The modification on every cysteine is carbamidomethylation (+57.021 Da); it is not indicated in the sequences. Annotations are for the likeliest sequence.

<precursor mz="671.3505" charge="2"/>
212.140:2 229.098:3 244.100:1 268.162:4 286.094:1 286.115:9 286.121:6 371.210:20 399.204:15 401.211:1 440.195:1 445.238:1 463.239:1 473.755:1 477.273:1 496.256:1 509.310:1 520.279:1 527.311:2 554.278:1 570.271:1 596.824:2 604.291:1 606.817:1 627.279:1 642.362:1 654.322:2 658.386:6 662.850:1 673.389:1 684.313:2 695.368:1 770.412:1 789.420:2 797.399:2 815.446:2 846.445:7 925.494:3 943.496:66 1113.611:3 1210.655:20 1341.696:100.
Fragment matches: y8 658.386; y9 789.420; y10 846.445; y11 943.496; y13 1113.611; y14 1210.655; b2 229.098; b3 286.121; b4 399.204; b5 496.256; b7 684.313; y6-NH3 527.311; y12-NH3++ 520.279; a4 371.210; parent-NH3++ 662.850; parent 1341.696; internal PGL 268.162
Candidate: MPGLPGMGGGLGGLK
Confidence: confident
Calculated monoisotopic mass: 1340.6945 Da | Matched intensity: 86% | Protein match: Signal recognition particle protein (ffh, B2UPS9) | Location: 448-462 | Order not shown by the fragments: G8-K15

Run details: The sample derives from Akkermansia muciniphila ATCC BAA-835. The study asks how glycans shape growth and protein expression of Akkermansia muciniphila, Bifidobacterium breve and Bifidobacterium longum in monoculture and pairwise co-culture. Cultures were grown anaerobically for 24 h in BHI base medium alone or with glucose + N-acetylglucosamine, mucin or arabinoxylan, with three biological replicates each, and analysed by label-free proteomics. Recorded for this sample: strain: ATCC BAA-835; treatment: monoculture; medium: BHI base medium; material: cell pellet; time: 24 h. The digesting enzyme was trypsin. Recorded on timsTOF Pro.